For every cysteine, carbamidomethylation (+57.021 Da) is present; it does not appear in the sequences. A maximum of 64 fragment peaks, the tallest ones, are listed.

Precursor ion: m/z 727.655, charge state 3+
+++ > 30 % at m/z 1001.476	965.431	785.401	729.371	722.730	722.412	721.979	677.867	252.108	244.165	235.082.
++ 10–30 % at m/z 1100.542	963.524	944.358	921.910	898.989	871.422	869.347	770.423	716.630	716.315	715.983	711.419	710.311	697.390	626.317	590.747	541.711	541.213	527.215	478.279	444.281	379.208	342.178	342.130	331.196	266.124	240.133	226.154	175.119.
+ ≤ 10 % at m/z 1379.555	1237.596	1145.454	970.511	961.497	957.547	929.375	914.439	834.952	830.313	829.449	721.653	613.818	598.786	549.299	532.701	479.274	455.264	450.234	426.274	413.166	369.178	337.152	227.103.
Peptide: NHSSETCQHVSEPEDLSPK
Chance of being right: 99%
Molecular formula: C88H137N27O36S | Cleavages seen: 10 of 18 | Protein: Hemogen (HEMGN, Q9BXL5) | Protein positions: 157-175 | Taxon: Homo sapiens
Matched peaks: 244.165 (y2); 331.196 (y3); 444.281 (y4); 785.401 (y7); 914.439 (y8); 1001.476 (y9); 1100.542 (y10); 1237.596 (y11); 921.910 (y16 2+); 965.431 (y17 2+); 252.108 (b2); 944.358 (b8); 541.213 (b9 2+); 590.747 (b10 2+); 869.347 (b15 2+); 226.154 (y2-H2O); 426.274 (y4-H2O); 235.082 (b2-NH3); 532.701 (b9-NH3 2+); 1379.555 (b12-NH3); 721.653 (prec-H2O 3+); 721.979 (prec-NH3 3+); 227.103 (internal EP); 266.124 (internal QH); 342.130 (internal PED); 541.711 (b9 2+ isotope)

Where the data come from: The sample was prepared from Homo sapiens. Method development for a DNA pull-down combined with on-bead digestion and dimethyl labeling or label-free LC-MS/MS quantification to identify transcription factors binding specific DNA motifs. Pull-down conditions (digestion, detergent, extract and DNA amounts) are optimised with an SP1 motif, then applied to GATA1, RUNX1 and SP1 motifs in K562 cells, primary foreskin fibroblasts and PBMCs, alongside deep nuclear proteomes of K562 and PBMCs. The sample: strain: K562; treatment: none (nuclear proteome); extract: nuclear extract, FASP digest; method: label-free, UPS2 spike-in. Fragmented by HCD.